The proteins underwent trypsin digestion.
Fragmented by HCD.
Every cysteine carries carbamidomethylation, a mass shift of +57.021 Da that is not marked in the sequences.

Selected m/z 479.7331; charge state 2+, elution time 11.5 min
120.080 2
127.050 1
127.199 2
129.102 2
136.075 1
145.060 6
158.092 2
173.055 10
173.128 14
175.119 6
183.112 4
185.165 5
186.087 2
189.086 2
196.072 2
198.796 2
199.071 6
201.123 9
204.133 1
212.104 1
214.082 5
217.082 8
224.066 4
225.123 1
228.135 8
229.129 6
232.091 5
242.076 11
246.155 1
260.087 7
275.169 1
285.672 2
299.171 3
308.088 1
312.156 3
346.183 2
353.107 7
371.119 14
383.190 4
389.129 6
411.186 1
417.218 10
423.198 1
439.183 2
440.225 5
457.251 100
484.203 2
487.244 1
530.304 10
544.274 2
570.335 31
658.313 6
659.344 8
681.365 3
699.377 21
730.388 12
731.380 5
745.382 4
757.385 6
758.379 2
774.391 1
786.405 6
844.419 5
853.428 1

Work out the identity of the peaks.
{"145.060": "a2", "158.092": "y1-NH3", "173.055": "b2", "175.119": "y1", "186.087": "internal NA", "189.086": "internal SE-CO", "199.071": "internal SE-H2O", "212.104": "internal PN", "217.082": "internal SE", "229.129": "y4++", "232.091": "a3", "242.076": "b3-H2O", "246.155": "y2", "260.087": "b3", "285.672": "y5++", "371.119": "b4-H2O", "389.129": "b4", "440.225": "y4-NH3", "457.251": "y4", "484.203": "b5-H2O", "570.335": "y5", "681.365": "y6-H2O", "699.377": "y6", "786.405": "y7"}

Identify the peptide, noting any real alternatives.
DGSELPNAR (99%)
Probable co-eluting peptide: LNAELANGR/2 at m/z 479.26, with b2 228.135, b3 299.171, y3 346.183, y4 417.218, y5 530.304, y6 659.344, y7 730.388